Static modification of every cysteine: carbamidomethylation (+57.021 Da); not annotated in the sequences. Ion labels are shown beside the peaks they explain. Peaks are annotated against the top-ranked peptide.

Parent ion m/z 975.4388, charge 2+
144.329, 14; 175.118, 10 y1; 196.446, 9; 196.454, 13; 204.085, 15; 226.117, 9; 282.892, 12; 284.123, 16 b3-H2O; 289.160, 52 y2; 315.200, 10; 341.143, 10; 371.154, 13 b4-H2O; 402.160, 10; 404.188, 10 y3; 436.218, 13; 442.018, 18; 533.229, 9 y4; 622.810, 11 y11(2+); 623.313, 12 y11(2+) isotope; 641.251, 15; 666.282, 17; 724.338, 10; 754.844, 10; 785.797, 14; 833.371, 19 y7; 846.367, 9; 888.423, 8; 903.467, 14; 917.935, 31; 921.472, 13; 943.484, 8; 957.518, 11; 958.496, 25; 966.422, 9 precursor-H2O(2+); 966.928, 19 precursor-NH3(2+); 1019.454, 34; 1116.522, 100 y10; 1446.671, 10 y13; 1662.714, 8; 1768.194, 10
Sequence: (ac)-ASTSDSDKPSVSNVEDNR
Match probability: 0.90
Modified residues: acetylation on the N-terminus
Formula: C76H124N24O36
Monoisotopic mass: 1948.8610 Da
Matched intensity: 44%
Cleavages seen: 8 of 17
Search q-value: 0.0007
Protein: Tyrosyl-DNA phosphodiesterase 2 (TDP2, A0A671U2R8)
Residues: 2-19
Measured neutral mass: 1948.863 Da
Residues the ladder does not order: A1-D5, S6-D7, P9-V11, S12-V14

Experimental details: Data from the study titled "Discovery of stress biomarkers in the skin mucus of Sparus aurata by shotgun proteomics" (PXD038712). organism=Sparus aurata. Conditions of this sample: material: skin mucus; treatment: hypoxia. Digestion enzyme: trypsin. Acquisition instrument: Q Exactive.